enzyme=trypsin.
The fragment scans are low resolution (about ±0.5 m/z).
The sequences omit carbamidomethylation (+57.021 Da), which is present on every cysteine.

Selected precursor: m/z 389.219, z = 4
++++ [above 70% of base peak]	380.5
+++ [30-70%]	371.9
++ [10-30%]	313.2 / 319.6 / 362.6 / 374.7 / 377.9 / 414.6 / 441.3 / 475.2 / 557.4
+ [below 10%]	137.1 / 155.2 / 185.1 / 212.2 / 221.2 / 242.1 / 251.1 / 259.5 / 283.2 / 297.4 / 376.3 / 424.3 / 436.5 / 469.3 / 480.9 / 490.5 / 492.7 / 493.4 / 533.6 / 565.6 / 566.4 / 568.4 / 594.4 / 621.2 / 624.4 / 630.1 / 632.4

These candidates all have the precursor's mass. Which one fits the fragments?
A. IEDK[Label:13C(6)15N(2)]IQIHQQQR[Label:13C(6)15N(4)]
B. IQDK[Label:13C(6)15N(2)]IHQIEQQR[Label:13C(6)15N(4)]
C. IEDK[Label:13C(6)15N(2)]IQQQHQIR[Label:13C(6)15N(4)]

B; IQDK[Label:13C(6)15N(2)]IHQIEQQR[Label:13C(6)15N(4)]. Count of matched b and y ions: 11 for A, 14 for B and 2 for C.

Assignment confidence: 99%
Fragment matches: [(185.1, "y1"), (221.2, "y3++"), (313.2, "y2"), (371.9, "b9+++ or b6++"), (414.6, "b10+++"), (424.3, "y3-NH3"), (436.5, "b7++"), (441.3, "y3"), (492.7, "b8++"), (493.4, "b4"), (557.4, "b9++")]